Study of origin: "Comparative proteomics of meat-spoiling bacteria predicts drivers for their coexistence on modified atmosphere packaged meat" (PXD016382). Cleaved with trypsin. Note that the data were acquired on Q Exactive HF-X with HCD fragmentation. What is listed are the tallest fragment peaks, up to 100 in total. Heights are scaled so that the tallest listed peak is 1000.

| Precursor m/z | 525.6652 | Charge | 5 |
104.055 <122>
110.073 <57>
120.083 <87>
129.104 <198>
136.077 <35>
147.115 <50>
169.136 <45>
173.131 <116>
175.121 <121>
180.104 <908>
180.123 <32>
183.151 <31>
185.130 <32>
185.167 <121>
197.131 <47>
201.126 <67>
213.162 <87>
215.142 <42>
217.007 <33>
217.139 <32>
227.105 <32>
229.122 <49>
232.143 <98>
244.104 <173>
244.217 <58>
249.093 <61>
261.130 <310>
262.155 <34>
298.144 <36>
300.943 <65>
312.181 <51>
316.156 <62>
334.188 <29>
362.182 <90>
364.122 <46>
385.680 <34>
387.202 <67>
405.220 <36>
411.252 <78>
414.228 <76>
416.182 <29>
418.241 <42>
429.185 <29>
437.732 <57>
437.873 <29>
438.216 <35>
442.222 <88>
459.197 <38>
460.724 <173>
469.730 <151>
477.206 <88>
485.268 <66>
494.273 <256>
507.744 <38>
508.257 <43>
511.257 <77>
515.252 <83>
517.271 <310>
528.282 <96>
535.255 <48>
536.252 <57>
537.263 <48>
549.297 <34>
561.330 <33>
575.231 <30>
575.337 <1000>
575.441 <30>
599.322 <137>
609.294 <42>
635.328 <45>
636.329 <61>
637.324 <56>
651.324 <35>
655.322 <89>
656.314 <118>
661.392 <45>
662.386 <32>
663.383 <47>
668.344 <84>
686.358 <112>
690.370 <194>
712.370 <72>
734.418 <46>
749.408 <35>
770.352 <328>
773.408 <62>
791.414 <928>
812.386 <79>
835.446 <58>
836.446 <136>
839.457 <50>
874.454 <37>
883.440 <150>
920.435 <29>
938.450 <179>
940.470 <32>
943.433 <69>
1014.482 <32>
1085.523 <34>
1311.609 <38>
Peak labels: y1 +R 175.12, y2 +H 312.18, y3 +V 411.25, y5 +ED 655.32, y6 +D 770.35, y6++ 385.68, y7 +I 883.44, y7++ 442.22, y8 +M 1014.48, y8++ 507.74, y9 +A 1085.52, y11 +PE 1311.61, y11++ 656.31, y11+++ 437.87, y16+++ 609.29, b5 528.28, b6 +A 599.32, b7 +S 686.36, b5-NH3 511.26, b7-H2O 668.34, b11-NH3++ 535.26, internal-PEA 298.14, internal-SID 316.16, internal-DGDK 416.18, internal-PEAM 429.19, M immonium 104.06, H immonium 110.07
Call: KAVDNASIDGDKVPEAMIDEDVHR
Estimated probability: 0.99
Next best: none
PTMs: none
Theoretical neutral mass: 2623.2548 Da
Precursor error: +13.2 ppm
Intensity explained: 21%
Bonds covered: 13 of 23
Measured neutral mass: 2623.290 Da
Probably co-isolated: IM(+15.99)TDPFVGR/2 at m/z 526.27, with y2 232.14, b2 261.13, b4 477.21, y5 575.34, y6 690.37, y7 791.41, y8 938.45